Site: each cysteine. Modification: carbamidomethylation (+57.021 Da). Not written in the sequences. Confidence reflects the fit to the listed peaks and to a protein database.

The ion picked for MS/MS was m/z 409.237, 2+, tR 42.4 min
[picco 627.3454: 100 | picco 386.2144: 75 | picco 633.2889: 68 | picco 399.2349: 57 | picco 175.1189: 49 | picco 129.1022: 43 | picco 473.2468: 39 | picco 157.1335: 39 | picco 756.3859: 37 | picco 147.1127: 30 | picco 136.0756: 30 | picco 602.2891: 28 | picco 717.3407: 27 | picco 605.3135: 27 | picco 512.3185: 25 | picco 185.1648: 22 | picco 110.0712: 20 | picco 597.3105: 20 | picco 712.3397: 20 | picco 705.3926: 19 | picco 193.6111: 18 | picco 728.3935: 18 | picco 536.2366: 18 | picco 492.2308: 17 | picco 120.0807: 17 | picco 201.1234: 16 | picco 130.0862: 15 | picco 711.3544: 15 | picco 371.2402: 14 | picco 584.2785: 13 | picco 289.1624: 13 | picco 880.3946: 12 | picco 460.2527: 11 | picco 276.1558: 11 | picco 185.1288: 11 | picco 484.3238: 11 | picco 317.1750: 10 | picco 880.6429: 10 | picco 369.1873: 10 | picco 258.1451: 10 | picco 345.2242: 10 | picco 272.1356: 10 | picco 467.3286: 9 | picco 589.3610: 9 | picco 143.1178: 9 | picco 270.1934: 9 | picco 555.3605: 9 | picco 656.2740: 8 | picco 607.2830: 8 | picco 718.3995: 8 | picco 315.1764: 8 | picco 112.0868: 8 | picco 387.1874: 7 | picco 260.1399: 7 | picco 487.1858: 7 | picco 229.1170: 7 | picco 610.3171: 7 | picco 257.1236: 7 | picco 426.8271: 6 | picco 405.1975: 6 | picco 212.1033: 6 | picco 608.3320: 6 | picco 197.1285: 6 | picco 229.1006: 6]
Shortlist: {"VLITDEK": "good, 90%"}
Modifications: none
Elemental formula: C36H64N8O13
Matched intensity: 15%
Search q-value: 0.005
Measured neutral mass: 816.459 Da
Order not fixed by the main ion series: T4-D5
Explained peaks:
[picco 627.3454: 100 "unknown" | picco 386.2144: 75 "unknown" | picco 633.2889: 68 "unknown" | picco 399.2349: 57 "unknown" | picco 175.1189: 49 "unknown" | picco 129.1022: 43 "y1-18" | picco 473.2468: 39 "unknown" | picco 157.1335: 39 "unknown" | picco 756.3859: 37 "unknown" | picco 147.1127: 30 "y1" | picco 136.0756: 30 "unknown" | picco 602.2891: 28 "unknown" | picco 717.3407: 27 "unknown" | picco 605.3135: 27 "y5" | picco 512.3185: 25 "unknown" | picco 185.1648: 22 "a2" | picco 110.0712: 20 "unknown" | picco 597.3105: 20 "unknown" | picco 712.3397: 20 "unknown" | picco 705.3926: 19 "unknown" | picco 193.6111: 18 "unknown" | picco 728.3935: 18 "unknown" | picco 536.2366: 18 "unknown" | picco 492.2308: 17 "y4" | picco 120.0807: 17 "unknown" | picco 201.1234: 16 "unknown" | picco 130.0862: 15 "y1-17" | picco 711.3544: 15 "unknown" | picco 371.2402: 14 "unknown" | picco 584.2785: 13 "unknown" | picco 289.1624: 13 "unknown" | picco 880.3946: 12 "unknown" | picco 460.2527: 11 "unknown" | picco 276.1558: 11 "y2" | picco 185.1288: 11 "unknown" | picco 484.3238: 11 "unknown" | picco 317.1750: 10 "unknown" | picco 880.6429: 10 "unknown" | picco 369.1873: 10 "unknown" | picco 258.1451: 10 "y2-18" | picco 345.2242: 10 "unknown" | picco 272.1356: 10 "unknown" | picco 467.3286: 9 "unknown" | picco 589.3610: 9 "unknown" | picco 143.1178: 9 "unknown" | picco 270.1934: 9 "unknown" | picco 555.3605: 9 "unknown" | picco 656.2740: 8 "unknown" | picco 607.2830: 8 "unknown" | picco 718.3995: 8 "y6" | picco 315.1764: 8 "unknown" | picco 112.0868: 8 "unknown" | picco 387.1874: 7 "unknown" | picco 260.1399: 7 "unknown" | picco 487.1858: 7 "unknown" | picco 229.1170: 7 "unknown" | picco 610.3171: 7 "unknown" | picco 257.1236: 7 "unknown" | picco 426.8271: 6 "unknown" | picco 405.1975: 6 "unknown" | picco 212.1033: 6 "unknown" | picco 608.3320: 6 "unknown" | picco 197.1285: 6 "unknown" | picco 229.1006: 6 "unknown"]
Likely also present: RLELDESPNR [z=3] - y1 (175.12); b2 (270.19); y2 (289.16); y3 (386.21); b3 (399.23); y4 (473.25); b4 (512.32); y5 (602.29); b5 (627.35); b6 (756.39)

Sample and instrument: Digestion was done with trypsin. Tandem mass spectra were obtained on Orbitrap Exploris 480.